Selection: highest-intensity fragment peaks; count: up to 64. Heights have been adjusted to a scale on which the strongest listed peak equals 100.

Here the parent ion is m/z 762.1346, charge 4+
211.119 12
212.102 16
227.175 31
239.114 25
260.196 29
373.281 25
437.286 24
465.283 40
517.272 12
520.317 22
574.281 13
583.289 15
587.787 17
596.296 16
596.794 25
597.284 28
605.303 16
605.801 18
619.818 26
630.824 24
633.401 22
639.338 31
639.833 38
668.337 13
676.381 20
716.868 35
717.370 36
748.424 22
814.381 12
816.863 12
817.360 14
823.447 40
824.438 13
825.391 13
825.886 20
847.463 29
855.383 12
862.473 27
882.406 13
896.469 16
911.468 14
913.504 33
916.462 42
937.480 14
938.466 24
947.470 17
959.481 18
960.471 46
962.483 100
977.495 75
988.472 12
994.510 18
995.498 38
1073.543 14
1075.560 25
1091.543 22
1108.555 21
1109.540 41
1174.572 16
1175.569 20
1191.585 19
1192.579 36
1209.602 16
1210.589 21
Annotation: y7 916.462 | y12^2+ M+1 717.370 | y12^2+ 716.868 | y10^2+ 619.818 | y21-H2O^2+ 1191.585 | y11^2+ 668.337
Hits:
#1 GVYLDPQSGEELNPIPPPPQPYQQQPR isolated at M+1 (tentative)
#2 GVYLDPQSGEELN[+0.9840]PIPPPPQPYQQQPR (speculative)
Either deamidation, or the instrument picked a heavier isotope.
Observed mass: 3044.509 Da (M+1 peak)

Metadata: The digestion used trypsin. Acquisition details: instrument Orbitrap Fusion, fragmentation HCD.